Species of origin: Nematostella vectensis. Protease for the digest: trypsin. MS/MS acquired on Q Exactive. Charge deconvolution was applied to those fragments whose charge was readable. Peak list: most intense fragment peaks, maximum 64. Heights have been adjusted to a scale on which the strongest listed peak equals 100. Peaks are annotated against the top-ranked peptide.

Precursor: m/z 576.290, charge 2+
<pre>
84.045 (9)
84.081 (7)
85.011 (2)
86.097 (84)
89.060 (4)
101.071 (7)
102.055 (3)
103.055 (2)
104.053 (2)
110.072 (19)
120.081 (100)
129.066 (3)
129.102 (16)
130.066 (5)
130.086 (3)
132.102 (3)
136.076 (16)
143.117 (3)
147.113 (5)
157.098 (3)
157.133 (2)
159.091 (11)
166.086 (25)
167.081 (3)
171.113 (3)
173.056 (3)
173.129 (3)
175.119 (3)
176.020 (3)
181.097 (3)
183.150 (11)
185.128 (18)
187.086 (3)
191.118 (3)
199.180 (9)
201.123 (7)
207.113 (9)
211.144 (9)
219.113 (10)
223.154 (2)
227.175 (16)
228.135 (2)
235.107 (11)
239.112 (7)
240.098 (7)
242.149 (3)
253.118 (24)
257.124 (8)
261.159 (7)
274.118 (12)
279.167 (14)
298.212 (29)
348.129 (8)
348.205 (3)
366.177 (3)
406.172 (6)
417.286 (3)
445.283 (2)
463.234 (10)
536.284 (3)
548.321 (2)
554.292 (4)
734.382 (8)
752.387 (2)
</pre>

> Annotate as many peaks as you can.
166.086 is y1 | 253.118 is y2 | 257.124 is b2 | 554.292 is b5 | 752.387 is b7 | 235.107 is y2-H2O | 239.112 is b2-H2O | 240.098 is b2-NH3 | 536.284 is b5-H2O | 734.382 is b7-H2O | 101.071 is a1 | 173.129 is int. SL-CO | 183.150 is int. LP-CO | 201.123 is int. SL | 211.144 is int. LP | 84.045 is imm Q-NH3 | 86.097 is imm L/I | 120.081 is imm F

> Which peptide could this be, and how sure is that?
QQPSLPTFSF, secure, 99%

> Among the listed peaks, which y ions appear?
y1 and y2.

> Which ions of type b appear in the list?
b2, b5 and b7.

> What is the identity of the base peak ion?
m/z 120.081 = imm F; the immonium ion of phenylalanine.

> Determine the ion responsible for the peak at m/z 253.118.
m/z 253.118, ion y2, the last 2 residues (SF), charge 1+.